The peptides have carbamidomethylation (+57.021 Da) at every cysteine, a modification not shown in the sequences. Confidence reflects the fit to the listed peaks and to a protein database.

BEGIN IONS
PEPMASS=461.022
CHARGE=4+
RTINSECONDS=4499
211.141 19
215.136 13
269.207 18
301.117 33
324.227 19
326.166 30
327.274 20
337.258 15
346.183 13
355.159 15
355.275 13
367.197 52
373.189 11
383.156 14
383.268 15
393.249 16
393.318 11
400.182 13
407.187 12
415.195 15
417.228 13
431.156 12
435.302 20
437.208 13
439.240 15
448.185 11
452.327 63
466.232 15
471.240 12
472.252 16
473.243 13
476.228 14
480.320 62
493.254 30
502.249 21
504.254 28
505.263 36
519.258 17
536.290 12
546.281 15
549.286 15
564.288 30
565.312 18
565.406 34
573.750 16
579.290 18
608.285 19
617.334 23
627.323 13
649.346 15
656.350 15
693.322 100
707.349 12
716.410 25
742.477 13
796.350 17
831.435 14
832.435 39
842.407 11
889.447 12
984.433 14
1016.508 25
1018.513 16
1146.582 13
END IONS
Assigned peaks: 452.327: b_4, 367.197: y_3, 565.406: b_5, 301.117: internal GQD, 504.254: y_4, 716.410: y_6, 1016.508: y_9, 617.334: y_5, 327.274: a_3, 435.302: b_4-NH3, 324.227: internal IPL, 337.258: b_3-H2O, 831.435: y_7, 355.275: b_3, 400.182: internal GQDV, 471.240: y_8-H2O(2+), 448.185: internal FGQD
Top candidate: LKIPLLFGQDVIHGYK [almost certain]
Modified residues: none
Matched intensity: 32%
Cleavages seen: 9 of 15
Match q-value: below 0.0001

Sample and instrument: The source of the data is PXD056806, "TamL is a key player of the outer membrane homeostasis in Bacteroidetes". The sample comes from Flavobacterium johnsoniae. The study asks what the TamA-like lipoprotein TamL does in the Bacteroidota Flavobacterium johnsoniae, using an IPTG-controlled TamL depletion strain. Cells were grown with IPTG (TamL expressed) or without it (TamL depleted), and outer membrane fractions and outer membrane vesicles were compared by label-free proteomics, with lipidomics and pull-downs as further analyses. Recorded for this sample: medium: CYE medium. Proteins were subjected to digestion with trypsin. Mass spectrometer: timsTOF Pro.